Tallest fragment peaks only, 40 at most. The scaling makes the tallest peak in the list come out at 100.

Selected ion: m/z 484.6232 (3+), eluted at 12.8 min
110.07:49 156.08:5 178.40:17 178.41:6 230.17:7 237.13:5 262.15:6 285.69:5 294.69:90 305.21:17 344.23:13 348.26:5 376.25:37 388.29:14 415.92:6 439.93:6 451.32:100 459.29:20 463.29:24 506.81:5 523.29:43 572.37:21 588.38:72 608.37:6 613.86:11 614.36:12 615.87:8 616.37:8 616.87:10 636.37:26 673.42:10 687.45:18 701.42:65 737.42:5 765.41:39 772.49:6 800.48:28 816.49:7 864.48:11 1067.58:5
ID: (tmtpro)-AM(ox)LEVHK(tmtpro)
Posterior probability: 99%
Other contenders: none found
Mods: a TMTpro tag on the N-terminus, oxidation on M2 and a TMTpro tag on K7 | Chemical formula: C52[13C]14H112N12[15N]4O17S | Calculated mass: 1450.8463 Da | Mass error: +1.0 ppm | Explained intensity: 83%
Assigned peaks:
imm(H) 110.07
int VH 237.13
y2²⁺ 294.69
cleaved tag 305.21
y3²⁺ 344.23
a1 348.26
b1 376.25
y1 451.32
b2-CH4SO 459.29
p-CH4SO³⁺ 463.29
b2 523.29
b3-CH4SO 572.37
y2 588.38
a3 608.37
b3 636.37
y3 687.45
b4-CH4SO 701.42
a4 737.42
b4 765.41
b5-CH4SO 800.48
y4 816.49
b5 864.48

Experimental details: Sample species: Homo sapiens. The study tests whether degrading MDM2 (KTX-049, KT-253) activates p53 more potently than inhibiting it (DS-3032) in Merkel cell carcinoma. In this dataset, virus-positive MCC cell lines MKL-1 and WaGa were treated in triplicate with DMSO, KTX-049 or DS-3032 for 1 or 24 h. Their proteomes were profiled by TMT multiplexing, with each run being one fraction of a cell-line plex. Protein digestion was performed with trypsin. Spectra were recorded on Orbitrap Fusion Lumos using HCD fragmentation.